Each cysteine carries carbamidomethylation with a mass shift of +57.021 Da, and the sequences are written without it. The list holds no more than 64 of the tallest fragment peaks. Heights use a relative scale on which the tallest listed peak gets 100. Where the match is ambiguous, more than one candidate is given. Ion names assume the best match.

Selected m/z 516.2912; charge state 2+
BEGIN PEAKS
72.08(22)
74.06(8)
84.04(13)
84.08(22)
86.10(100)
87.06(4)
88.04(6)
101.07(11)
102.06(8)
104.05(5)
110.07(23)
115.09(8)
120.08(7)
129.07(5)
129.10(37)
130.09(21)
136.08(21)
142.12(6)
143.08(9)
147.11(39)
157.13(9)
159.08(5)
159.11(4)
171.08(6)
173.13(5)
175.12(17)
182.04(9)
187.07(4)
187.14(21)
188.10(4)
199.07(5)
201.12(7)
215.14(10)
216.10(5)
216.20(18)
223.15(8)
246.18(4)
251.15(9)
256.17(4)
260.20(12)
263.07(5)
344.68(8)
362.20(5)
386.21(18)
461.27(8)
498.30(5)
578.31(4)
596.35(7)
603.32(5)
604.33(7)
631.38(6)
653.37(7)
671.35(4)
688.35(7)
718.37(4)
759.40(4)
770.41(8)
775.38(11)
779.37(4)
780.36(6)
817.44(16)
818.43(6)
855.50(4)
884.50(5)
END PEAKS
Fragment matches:
147.11 y1
362.20 y3
461.27 y4
631.38 y6
817.44 y8
215.14 b2
129.10 y1-H2O
130.09 y1-NH3
187.14 a2
72.08 immonium V
74.06 immonium T
84.04 immonium E-H2O
84.08 immonium K-NH3
86.10 immonium L/I
87.06 immonium N
102.06 immonium E
Suggested sequence: LTGEAVVNTK
How sure: 0.99
Modified residues: none | Explained intensity: 48% | Backbone bonds with an ion: 5 of 9 | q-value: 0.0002 | Stretches of unproven order: L1-T2, G3-E4, A5-V6, N8-T9

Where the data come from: Cleaved with trypsin. The measurements used Q Exactive HF-X as the mass spectrometer and HCD for fragmentation.